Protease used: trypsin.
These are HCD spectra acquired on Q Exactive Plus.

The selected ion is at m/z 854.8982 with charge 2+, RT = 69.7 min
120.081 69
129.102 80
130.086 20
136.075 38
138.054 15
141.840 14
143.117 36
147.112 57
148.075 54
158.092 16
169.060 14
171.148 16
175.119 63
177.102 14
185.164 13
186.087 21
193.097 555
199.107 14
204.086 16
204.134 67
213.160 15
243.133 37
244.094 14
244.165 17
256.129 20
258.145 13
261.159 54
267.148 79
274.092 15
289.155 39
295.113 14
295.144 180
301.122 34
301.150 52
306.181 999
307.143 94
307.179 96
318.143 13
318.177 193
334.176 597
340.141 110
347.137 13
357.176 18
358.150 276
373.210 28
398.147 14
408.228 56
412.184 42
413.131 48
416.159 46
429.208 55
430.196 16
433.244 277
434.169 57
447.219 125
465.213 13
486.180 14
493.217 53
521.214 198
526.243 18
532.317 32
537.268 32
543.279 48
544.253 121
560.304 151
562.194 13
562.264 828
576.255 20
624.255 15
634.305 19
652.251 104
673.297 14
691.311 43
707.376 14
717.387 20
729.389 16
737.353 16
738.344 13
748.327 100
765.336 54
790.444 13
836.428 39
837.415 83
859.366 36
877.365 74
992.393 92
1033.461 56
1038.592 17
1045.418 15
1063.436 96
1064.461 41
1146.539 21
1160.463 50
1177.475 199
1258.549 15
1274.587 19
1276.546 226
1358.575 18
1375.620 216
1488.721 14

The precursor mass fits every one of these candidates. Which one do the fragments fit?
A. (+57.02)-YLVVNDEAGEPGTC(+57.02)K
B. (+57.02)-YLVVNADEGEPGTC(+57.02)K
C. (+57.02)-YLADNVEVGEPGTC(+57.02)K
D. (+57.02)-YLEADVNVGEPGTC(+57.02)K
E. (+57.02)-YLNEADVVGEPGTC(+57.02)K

B; (+57.02)-YLVVNADEGEPGTC(+57.02)K. Matched b and y ion counts: 14 for A, 17 for B, 9 for C, 9 for D and 9 for E.

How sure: strong, 85%
Fragment assignments: y1-H2O (129.10), y1-NH3 (130.09), immonium Y (136.08), y1 (147.11), internal NA-CO (158.09), internal LV-CO (185.16), internal NA (186.09), a1 (193.10), internal LV (213.16), internal PGT (256.13), a2 (306.18), y2 (307.14), b2 (334.18), internal PGTC(+57.02) (416.16), b3 (433.24), y4 (465.21), b4 (532.32), y5-H2O (544.25), y5 (562.26), y6-H2O (673.30), y6 (691.31), b6 (717.39), y7 (748.33), y8-H2O (859.37), y8 (877.37), y9 (992.39), y10-H2O (1045.42), y10 (1063.44), y11-NH3 (1160.46), y11 (1177.48), y12-H2O (1258.55), y12 (1276.55), y13-NH3 (1358.58), y13 (1375.62), y14 (1488.72)